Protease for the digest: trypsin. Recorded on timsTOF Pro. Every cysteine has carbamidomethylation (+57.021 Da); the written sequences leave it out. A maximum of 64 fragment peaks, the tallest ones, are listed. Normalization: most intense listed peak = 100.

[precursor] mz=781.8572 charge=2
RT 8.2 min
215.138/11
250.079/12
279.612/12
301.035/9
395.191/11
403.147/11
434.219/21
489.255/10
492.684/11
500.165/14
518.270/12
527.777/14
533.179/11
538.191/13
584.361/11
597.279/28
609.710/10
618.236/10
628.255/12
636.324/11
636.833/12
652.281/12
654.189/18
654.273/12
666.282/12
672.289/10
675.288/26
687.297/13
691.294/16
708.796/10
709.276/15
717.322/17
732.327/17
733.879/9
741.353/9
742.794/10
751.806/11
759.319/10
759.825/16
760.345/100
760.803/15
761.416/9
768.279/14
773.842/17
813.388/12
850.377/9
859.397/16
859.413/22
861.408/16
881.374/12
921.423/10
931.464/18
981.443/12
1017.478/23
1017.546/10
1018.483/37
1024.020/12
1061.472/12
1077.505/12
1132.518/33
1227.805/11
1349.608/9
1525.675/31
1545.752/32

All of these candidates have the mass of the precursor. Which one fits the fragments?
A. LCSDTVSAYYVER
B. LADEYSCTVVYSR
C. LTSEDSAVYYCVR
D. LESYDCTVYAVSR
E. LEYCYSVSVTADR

Candidate C: LTSEDSAVYYCVR.

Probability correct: 99%
Peak assignments:
mz,ion
434.219,y3 +CVR
597.279,y4 +Y
760.345,y5 +Y
859.413,y6 +V
1017.478,y8 +SA
1132.518,y9 +D
215.138,b2 +LT
666.282,y11-NH3^2+
403.147,int EDSA